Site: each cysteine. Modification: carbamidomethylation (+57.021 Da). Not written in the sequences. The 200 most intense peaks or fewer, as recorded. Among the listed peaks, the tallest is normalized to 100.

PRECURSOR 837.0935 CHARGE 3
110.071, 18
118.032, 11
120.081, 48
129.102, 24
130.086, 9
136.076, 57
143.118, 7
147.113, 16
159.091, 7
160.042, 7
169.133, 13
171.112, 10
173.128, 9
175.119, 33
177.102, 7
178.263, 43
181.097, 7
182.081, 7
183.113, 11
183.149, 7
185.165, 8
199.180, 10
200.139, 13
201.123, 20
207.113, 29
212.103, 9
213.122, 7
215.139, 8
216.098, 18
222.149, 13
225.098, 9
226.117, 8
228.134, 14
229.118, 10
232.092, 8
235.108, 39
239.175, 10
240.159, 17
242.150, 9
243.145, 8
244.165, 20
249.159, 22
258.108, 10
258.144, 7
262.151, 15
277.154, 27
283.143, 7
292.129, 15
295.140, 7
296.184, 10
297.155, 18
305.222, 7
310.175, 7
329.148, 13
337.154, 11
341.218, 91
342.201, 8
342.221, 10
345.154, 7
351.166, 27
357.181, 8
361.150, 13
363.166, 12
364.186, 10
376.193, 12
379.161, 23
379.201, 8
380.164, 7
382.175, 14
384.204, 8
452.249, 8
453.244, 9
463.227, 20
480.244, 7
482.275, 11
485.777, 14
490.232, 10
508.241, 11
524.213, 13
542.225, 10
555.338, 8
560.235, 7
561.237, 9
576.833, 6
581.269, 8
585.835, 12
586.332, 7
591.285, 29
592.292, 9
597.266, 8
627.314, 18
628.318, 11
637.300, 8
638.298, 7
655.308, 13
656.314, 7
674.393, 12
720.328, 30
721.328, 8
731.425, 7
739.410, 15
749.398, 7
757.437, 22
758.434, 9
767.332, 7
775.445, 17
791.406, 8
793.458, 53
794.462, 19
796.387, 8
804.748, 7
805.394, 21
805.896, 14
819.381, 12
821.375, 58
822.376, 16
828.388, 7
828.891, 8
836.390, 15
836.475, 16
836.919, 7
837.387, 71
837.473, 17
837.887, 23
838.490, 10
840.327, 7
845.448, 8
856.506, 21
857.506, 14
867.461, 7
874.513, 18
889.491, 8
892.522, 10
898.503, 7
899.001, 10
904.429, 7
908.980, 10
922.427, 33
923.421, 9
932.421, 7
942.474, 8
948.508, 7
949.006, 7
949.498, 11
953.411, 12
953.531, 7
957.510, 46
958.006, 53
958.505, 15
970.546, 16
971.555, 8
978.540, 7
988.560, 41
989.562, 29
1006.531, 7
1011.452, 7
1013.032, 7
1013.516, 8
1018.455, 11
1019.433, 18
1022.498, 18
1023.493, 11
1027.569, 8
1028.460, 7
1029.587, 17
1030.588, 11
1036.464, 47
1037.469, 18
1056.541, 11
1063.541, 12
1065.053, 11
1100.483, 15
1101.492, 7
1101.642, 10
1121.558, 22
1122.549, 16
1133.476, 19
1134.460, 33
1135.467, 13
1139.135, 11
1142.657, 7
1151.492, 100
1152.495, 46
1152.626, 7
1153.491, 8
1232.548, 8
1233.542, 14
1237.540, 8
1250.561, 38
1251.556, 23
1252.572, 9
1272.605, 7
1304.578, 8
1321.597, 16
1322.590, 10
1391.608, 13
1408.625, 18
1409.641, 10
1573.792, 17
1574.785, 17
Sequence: TELTKTTVNISAVDNTTEQSNSR [probable]
Molecular formula: C101H173N31O43 | Mass error: +11.3 ppm | Precursor neutral mass: 2508.259 Da | Residues whose order the peaks leave open: T1-I10
Fragment assignments: y1 (175.119), int(SAV) (258.144), y2 (262.151), int(VDN) (329.148), y3 (376.193), y4 (463.227), y5 (591.285), y5 isotope (592.292), y6 (720.328), y6 isotope (721.328), y7 (821.375), y7 isotope (822.376), y8 (922.427), y9-H2O (1018.455), y9-NH3 (1019.433), y9 (1036.464), y9 isotope (1037.469), y10-H2O (1133.476), y10-NH3 (1134.460), y10-NH3 isotope (1135.467), y10 (1151.492), y10 isotope (1152.495), y10 2nd isotope (1153.491), y11-H2O (1232.548), y11-NH3 (1233.542), y11 (1250.561), y11 isotope (1251.556), y12-NH3 (1304.578), y12 (1321.597), y12 isotope (1322.590), y13-NH3 (1391.608), y13 (1408.625)

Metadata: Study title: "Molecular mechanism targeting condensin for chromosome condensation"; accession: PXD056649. The sample was sourced from Saccharomyces cerevisiae. Crosslinking mass spectrometry of recombinant budding yeast proteins to map how the shugoshin Sgo1 binds the condensin subunit Ycg1. Full-length Sgo1 with the condensin holo-complex, and an Sgo1 fragment (350-590) with a Ycg1-Brn1 subcomplex, were crosslinked with BS3 or EDC and the crosslinked bands were digested and analysed. Conditions of this sample: material: recombinant full-length Sgo1 with condensin holo-complex; treatment: BS3 crosslinking; extract: gel band, GluC then trypsin digest. Proteolysis: trypsin. For these measurements the instrument was Orbitrap Fusion Lumos.